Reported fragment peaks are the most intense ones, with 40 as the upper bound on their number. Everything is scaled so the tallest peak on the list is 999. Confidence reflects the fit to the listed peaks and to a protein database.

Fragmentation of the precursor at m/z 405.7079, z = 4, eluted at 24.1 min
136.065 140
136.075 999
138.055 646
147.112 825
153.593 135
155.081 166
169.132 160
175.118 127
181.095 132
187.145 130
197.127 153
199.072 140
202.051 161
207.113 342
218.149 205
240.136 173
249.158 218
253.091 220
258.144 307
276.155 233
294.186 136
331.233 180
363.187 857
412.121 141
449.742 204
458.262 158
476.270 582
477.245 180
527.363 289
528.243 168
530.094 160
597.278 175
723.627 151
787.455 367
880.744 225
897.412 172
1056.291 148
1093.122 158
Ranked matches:
1. AM(ox)SFDHKPTLLSEK: 0.90
PTMs: oxidation on M2 | Formula: C71H114N18O23S | Calculated monoisotopic mass: 1618.8025 Da | Cleavages seen: 5 of 13 | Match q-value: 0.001 | Protein's organism: Saccharomyces cerevisiae | Measured neutral mass: 1618.802 Da
Annotation:
  147.112 y1
  155.081 b2-CH4SO
  258.144 y2-H2O
  276.155 y2
  363.187 y3
  458.262 y4-H2O
  476.270 y4
  787.455 y7

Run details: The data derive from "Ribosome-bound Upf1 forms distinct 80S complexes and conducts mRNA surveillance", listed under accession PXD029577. Source species: Saccharomyces cerevisiae. Conditions of this sample: method: Orbitrap Fusion Lumos, C-terminal FLAG tag dataset. Proteolysis was carried out with trypsin.